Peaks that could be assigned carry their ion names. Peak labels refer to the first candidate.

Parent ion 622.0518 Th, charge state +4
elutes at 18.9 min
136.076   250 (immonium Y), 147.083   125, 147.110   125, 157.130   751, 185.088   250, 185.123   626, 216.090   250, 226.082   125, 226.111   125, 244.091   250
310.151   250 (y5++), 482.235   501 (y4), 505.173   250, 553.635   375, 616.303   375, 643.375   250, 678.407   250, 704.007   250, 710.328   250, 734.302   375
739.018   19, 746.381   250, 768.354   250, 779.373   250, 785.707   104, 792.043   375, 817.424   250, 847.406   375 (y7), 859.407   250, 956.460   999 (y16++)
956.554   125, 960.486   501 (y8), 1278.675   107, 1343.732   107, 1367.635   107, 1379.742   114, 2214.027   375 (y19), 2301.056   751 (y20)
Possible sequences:
1) LASSSQDYTDDKTIILDHYSGR [fairly confident]
Formula: C106H165N29O40
Theoretical neutral mass: 2484.1769 Da
Bond coverage: 7 of 21

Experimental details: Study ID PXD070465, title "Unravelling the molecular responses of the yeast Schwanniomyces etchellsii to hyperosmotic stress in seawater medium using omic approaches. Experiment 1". Cleaved with trypsin. The instrument used was TripleTOF 6600+.